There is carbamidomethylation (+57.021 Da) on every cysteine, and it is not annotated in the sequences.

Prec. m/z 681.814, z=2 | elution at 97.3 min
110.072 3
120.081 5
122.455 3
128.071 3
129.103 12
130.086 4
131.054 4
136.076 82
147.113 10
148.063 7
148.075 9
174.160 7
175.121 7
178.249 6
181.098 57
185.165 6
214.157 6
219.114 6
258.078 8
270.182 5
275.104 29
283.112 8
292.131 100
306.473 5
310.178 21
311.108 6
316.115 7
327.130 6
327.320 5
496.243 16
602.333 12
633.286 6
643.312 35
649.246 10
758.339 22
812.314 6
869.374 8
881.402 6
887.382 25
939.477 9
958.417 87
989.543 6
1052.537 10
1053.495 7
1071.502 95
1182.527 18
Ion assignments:
292.131 → b2
1071.502 → y9
958.417 → y8
136.076 → Imm-Y
643.312 → y5
275.104 → b2-NH3
887.382 → y7
758.339 → y6
310.178 → y2
1182.527 → y10-NH3
496.243 → y4
129.103 → y1-H2O
147.113 → y1
869.374 → y7-H2O
316.115 → internal-AED
1053.495 → y9-H2O
120.081 → Imm-F
130.086 → y1-NH3
Call: YQIAEDFGEYK [near certain]
Modified residues: none
Share of listed intensity explained: 72%
Backbone bonds with an ion: 8 of 10
Taxon: Caenorhabditis elegans
Neutral mass: 1361.613 Da
Order not shown by the fragments: Y1-Q2, G8-E9

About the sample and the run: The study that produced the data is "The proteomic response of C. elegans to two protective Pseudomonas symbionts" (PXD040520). This sample is of Caenorhabditis elegans origin. Experimental condition: material: whole body; genotype: wild type; treatment: Escherichia coli OP50 (control); time: 12 h post L4 (young adult); medium: peptone-free medium plates. Proteins were digested with trypsin. Acquired on Orbitrap Fusion Lumos with HCD.